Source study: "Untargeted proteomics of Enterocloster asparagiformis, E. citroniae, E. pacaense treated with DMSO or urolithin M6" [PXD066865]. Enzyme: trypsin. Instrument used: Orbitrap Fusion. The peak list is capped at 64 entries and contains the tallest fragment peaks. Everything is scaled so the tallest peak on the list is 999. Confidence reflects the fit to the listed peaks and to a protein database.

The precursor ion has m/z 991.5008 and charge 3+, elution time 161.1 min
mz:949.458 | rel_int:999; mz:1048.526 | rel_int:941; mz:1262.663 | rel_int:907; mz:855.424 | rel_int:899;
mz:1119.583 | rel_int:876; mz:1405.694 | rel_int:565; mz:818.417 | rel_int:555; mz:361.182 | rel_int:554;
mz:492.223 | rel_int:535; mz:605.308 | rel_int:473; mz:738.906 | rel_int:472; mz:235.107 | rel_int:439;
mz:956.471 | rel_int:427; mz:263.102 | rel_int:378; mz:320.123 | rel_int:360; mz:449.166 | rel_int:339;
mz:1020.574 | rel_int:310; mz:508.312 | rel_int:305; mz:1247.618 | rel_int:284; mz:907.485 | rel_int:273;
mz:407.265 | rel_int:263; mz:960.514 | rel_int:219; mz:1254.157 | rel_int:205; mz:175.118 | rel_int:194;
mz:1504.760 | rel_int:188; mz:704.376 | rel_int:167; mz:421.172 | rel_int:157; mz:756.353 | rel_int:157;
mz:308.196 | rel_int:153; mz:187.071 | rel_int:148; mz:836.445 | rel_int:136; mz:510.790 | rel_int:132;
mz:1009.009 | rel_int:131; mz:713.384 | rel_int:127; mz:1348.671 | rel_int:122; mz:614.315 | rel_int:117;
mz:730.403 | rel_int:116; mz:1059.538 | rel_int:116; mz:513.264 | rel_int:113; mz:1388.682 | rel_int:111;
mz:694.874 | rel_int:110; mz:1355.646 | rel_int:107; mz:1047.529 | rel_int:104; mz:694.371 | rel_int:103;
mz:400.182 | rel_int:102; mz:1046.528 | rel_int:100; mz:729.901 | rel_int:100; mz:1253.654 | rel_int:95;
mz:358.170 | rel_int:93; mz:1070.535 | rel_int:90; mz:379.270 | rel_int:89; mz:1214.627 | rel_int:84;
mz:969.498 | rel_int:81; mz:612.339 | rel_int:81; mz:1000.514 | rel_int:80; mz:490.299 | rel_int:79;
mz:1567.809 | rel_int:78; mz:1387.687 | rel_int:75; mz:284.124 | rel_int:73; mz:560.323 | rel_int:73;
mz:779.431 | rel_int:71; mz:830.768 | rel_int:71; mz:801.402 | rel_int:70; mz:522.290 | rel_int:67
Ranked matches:
1. DFGEPPLVTPSSQIVGTQAVMNVIMGER, high
Modified residues: none | Matched intensity: 74% | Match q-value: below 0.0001 | Neutral mass: 2971.481 Da
Assigned peaks: 175.118 y1; 187.071 internal-GE; 235.107 a2; 263.102 b2; 284.124 internal-GEP; 308.196 internal-PPL; 320.123 b3; 358.170 internal-GTQA; 361.182 y3; 400.182 internal-PSSQ; 407.265 internal-PPLV; 421.172 a4; 449.166 b4; 492.223 y4; 508.312 internal-PPLVT; 513.264 internal-PSSQI; 605.308 y5; 704.376 y6; 756.353 b7; 818.417 y7; 855.424 b8; 949.458 y8; 956.471 b9; 1009.009 y19^2; 1048.526 y9; 1059.538 y20^2; 1247.618 y11; 1253.654 y24-H2O^2; 1254.157 y24-NH3^2; 1262.663 y24^2; 1348.671 y12; 1355.646 b13; 1387.687 y13-H2O; 1388.682 y13-H2O iso1; 1405.694 y13; 1504.760 y14; 1567.809 b15